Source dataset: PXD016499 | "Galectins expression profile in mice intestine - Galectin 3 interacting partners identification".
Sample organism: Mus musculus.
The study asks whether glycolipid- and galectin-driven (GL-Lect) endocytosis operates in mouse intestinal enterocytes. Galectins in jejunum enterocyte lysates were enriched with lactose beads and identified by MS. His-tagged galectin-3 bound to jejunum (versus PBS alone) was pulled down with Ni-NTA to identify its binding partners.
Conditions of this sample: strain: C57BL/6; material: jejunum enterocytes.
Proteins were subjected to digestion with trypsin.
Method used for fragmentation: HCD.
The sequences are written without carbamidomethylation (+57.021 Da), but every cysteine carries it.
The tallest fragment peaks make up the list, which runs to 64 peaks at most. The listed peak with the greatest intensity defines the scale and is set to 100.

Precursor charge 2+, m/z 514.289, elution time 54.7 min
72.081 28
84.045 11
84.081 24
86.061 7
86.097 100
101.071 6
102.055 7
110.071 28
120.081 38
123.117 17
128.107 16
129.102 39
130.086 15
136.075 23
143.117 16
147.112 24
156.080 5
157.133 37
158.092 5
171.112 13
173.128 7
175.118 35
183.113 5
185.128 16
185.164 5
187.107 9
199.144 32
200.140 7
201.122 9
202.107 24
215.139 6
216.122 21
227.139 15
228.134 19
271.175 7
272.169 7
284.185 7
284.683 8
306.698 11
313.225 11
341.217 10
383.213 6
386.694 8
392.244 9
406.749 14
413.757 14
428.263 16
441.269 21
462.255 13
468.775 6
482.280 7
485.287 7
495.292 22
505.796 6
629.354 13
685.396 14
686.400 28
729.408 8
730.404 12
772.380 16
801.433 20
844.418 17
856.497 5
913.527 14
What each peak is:
mz,ion
72.081,V immonium
86.061,a1
86.097,L/I immonium
110.071,H immonium
120.081,F immonium
158.092,y1-NH3
175.118,y1
199.144,a2
227.139,b2
383.213,y3
482.280,y4
629.354,y5
730.404,y6
801.433,y7
Peptide matches:
1. [Acetyl]-ALATFVAHR | 0.65
2. another sequence or form | 0.35